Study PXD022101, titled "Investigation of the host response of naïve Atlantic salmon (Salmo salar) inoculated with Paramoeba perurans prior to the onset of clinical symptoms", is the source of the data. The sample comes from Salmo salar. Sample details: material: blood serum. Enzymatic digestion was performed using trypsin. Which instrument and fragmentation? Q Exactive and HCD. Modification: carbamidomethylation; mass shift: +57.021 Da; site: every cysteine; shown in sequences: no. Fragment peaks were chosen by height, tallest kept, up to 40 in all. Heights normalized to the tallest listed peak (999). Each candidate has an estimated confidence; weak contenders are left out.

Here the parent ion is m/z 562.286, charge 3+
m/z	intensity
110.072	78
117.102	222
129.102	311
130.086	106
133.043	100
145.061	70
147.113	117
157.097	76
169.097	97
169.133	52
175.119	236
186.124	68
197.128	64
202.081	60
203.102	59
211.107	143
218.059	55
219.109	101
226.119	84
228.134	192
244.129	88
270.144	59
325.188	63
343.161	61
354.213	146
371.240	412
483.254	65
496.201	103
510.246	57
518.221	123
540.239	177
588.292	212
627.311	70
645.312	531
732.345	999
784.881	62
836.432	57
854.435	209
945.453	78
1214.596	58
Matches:
- VQDKPATGGVSGGCPVR (near certain)
Mods: only the fixed ones; Formula: C69H117N23O24S; Taxon: Salmo salar; Precursor neutral mass: 1683.836 Da
Peak labels: {"GV-CO internal": 129.102, "imm C(cam)": 133.043, "SG internal": 145.061, "GV internal": 157.097, "PA internal": 169.097, "PV-CO internal": 169.133, "y1": 175.119, "y3²⁺": 186.124, "PV internal": 197.128, "SGG internal": 202.081, "b2-NH3": 211.107, "GC internal": 218.059, "b2": 228.134, "DK internal": 244.129, "PAT internal": 270.144, "b3": 343.161, "y3-NH3": 354.213, "y3": 371.240, "PATGGV internal": 483.254, "y5": 588.292, "y6": 645.312, "y7": 732.345, "y16-NH3²⁺": 784.881, "b9-H2O": 836.432, "b9": 854.435, "y10": 945.453, "y13": 1214.596}